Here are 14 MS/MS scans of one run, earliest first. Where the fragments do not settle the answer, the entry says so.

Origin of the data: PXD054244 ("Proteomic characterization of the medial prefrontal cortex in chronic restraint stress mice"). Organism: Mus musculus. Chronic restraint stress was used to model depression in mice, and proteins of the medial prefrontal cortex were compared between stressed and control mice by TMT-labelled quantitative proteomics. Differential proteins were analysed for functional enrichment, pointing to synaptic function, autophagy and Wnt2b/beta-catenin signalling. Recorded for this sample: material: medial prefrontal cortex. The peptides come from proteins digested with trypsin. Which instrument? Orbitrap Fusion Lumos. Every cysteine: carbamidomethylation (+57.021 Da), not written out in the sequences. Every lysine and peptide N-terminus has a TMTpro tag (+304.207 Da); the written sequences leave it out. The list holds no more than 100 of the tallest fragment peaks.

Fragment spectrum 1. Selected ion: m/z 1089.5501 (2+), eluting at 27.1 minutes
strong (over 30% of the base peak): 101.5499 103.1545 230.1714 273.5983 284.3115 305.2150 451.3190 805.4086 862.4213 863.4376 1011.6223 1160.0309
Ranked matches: unknown
Precursor neutral mass: 2177.086 Da

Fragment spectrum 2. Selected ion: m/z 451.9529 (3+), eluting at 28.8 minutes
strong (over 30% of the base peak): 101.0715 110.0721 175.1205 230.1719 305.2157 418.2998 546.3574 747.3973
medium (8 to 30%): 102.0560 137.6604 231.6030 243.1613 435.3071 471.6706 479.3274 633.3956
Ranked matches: no reliable match
Precursor neutral mass: 1352.837 Da

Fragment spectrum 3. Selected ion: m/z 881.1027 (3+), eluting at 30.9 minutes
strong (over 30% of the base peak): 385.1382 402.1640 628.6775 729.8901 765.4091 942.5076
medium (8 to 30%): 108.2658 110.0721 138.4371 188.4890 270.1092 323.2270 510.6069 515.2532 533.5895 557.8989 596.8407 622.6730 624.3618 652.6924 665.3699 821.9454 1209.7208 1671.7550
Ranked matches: no peptide assigned
Precursor neutral mass: 2640.286 Da

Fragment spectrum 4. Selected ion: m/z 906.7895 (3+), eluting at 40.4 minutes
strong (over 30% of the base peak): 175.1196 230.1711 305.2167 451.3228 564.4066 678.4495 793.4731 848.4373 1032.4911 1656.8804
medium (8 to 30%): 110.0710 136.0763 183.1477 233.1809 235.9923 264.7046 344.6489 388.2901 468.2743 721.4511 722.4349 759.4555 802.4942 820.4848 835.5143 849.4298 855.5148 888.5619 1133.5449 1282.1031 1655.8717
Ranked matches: unidentified
Precursor neutral mass: 2717.347 Da

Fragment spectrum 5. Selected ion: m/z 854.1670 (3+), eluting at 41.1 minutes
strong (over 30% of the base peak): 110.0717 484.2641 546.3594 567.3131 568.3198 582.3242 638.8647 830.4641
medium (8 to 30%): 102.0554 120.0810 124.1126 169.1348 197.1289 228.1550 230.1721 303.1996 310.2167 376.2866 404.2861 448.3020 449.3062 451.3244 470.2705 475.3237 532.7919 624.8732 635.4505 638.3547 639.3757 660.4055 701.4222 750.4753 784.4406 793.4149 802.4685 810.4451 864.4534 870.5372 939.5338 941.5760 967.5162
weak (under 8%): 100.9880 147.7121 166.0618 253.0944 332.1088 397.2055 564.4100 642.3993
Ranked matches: no confident match
Precursor neutral mass: 2559.479 Da

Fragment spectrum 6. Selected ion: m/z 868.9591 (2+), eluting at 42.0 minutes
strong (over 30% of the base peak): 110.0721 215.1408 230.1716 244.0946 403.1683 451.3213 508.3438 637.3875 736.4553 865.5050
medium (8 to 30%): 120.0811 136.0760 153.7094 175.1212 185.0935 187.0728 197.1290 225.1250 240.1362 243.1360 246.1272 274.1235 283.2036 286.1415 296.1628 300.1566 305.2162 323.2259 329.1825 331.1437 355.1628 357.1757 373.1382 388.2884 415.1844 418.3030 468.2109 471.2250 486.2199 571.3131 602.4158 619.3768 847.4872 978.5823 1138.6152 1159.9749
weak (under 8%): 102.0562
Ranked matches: no reliable match
Precursor neutral mass: 1735.904 Da

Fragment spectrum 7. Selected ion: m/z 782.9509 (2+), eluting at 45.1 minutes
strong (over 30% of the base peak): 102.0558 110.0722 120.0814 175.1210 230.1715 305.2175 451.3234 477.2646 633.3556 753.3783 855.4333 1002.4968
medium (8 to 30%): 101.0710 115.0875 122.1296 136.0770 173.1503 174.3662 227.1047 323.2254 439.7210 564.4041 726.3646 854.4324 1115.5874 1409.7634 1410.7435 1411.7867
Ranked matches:
- GDFETFIK	85%
- another sequence or form	15%
Share of listed intensity explained: 37%
Bonds covered: 5 of 7
Precursor neutral mass: 1563.887 Da
Fragment assignments:
- y1, 451.3234
- y2, 564.4041
- b2, 477.2646
- b4, 753.3783
- b5, 854.4324
- imm E, 102.0558
- imm F, 120.0814
- whole tag, 305.2175

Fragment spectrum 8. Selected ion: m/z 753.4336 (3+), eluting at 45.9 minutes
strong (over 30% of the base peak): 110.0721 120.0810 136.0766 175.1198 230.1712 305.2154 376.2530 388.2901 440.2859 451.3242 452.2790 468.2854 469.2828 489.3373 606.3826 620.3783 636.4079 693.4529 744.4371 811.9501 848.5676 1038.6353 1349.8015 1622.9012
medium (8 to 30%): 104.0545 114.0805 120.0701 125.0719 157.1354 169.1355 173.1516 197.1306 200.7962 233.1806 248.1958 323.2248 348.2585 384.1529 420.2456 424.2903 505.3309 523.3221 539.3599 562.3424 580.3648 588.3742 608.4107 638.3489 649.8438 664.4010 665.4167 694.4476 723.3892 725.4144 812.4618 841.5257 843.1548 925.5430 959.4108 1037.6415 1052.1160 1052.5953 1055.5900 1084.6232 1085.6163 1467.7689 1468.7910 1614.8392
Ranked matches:
- ALFPGNDYIDQLKR	90%
Share of listed intensity explained: 36%
Bonds covered: 6 of 13
Precursor neutral mass: 2257.279 Da
Fragment assignments:
- y1, 175.1198
- y4, 848.5676
- y7++, 620.3783
- y11, 1622.9012
- y11++, 811.9501
- b1, 376.2530
- b2, 489.3373
- b3, 636.4079
- a1, 348.2585
- a3, 608.4107
- internal PGND, 384.1529
- imm F, 120.0810
- imm Y, 136.0766
- whole tag, 305.2154

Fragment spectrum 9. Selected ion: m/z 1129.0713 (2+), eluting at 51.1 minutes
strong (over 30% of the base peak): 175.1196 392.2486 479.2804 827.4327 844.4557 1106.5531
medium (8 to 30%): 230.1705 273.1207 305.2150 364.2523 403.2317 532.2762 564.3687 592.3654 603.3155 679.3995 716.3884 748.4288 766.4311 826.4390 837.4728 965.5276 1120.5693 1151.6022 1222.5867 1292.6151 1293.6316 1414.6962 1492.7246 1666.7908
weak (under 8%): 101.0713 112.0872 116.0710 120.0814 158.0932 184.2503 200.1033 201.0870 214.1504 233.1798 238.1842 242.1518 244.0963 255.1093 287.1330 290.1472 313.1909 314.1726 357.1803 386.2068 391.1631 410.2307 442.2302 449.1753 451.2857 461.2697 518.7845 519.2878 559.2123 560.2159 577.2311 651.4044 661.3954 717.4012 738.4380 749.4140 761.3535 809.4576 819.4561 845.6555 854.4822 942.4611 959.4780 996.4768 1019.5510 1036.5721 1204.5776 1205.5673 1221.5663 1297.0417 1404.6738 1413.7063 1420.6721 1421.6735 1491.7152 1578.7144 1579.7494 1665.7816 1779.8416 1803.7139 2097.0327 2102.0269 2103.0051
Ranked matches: no peptide assigned
Precursor neutral mass: 2256.128 Da

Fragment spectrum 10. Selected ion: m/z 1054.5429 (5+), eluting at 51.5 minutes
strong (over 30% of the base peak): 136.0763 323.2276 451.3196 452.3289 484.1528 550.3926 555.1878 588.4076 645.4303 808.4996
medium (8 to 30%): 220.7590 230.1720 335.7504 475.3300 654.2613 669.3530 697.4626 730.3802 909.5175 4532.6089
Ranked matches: no peptide assigned
Precursor neutral mass: 5267.678 Da

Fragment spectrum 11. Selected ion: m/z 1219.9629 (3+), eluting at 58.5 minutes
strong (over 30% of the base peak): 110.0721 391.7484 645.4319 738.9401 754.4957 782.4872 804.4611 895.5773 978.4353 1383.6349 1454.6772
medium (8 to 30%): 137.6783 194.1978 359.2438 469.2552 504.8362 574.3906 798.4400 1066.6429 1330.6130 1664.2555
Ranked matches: unknown
Precursor neutral mass: 3656.867 Da

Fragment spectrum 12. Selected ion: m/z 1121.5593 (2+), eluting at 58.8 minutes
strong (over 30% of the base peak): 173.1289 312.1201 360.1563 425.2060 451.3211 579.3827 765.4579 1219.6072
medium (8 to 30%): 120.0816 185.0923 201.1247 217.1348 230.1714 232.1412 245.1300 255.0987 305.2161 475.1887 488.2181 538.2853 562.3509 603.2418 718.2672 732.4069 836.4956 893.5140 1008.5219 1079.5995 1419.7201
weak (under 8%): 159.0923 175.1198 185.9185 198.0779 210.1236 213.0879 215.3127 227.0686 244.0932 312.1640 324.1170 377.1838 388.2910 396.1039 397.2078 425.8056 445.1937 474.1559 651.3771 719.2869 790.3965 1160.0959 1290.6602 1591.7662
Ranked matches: no peptide assigned
Precursor neutral mass: 2241.104 Da

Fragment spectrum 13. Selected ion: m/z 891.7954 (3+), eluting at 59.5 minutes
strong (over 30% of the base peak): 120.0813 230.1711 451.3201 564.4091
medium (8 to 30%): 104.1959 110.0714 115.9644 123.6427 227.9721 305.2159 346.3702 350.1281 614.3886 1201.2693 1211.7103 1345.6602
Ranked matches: none found
Precursor neutral mass: 2672.364 Da

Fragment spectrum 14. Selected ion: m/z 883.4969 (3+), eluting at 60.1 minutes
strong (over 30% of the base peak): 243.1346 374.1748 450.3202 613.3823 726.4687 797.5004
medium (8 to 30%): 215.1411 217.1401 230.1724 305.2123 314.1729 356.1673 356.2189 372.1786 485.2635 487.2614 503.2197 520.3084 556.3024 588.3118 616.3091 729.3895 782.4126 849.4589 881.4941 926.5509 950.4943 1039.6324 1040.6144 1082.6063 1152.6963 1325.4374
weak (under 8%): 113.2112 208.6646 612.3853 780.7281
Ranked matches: no peptide assigned
Precursor neutral mass: 2647.469 Da